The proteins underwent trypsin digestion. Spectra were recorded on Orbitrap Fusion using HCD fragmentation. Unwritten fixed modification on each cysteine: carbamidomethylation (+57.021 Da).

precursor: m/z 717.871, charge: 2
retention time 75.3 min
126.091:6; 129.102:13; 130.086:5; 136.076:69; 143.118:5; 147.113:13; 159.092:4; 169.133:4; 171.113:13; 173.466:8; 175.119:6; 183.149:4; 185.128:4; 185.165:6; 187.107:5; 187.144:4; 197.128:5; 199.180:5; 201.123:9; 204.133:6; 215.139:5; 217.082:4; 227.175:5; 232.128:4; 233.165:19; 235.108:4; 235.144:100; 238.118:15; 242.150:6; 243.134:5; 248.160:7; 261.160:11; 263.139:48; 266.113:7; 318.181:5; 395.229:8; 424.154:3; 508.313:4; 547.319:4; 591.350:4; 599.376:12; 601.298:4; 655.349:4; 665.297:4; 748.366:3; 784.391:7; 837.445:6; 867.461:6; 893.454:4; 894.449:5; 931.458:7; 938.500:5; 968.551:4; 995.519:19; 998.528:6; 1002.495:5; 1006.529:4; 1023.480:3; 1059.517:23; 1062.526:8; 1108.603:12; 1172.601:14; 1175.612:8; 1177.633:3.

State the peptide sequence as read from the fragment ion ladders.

The 2+ precursor at m/z 717.871 corresponds to a neutral mass of 1433.727 Da.

y ladder (C-terminus first), start = water + proton (19.018):
y1 147.113: +128.095 = K
y2 248.160: +101.047 = T
y3 395.229: +147.069 = F
y4 508.313: +113.084 = L/I
y5 655.349: +147.036 = M(+15.99)
y6 784.391: +129.042 = E
y7 931.458: +147.067 = F
y8 1002.495: +71.037 = A
y9 1059.517: +57.022 = G
y10 1172.601: +113.084 = L/I
Delta (MH+ - last y): 262.13 = tentatively V + Y, order unknown

Putting the steps together: <gap 262.13>LGAFEM[+15.9949]LFTK. This is not a full sequence. Leu and Ile weigh the same, so both are written L.

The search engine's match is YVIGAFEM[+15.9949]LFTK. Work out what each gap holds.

262.13 = YV (calculated 262.132)
Its calculated mass is 1433.726 Da, and the precursor gives 1433.727.

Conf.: 99%
Explained peaks: 129.102 is y1-H2O; 130.086 is y1-NH3; 136.076 is imm Y; 143.118 is internal IG-CO; 147.113 is y1; 171.113 is internal IG; 233.165 is internal LF-CO; 235.144 is a2; 242.150 is internal IGA; 248.160 is y2; 261.160 is internal LF; 263.139 is b2; 395.229 is y3; 424.154 is internal FEM[+15.9949]; 508.313 is y4; 591.350 is y5-CH4SO; 655.349 is y5; 784.391 is y6; 867.461 is y7-CH4SO; 931.458 is y7; 938.500 is y8-CH4SO; 995.519 is y9-CH4SO; 1002.495 is y8; 1059.517 is y9; 1108.603 is y10-CH4SO; 1172.601 is y10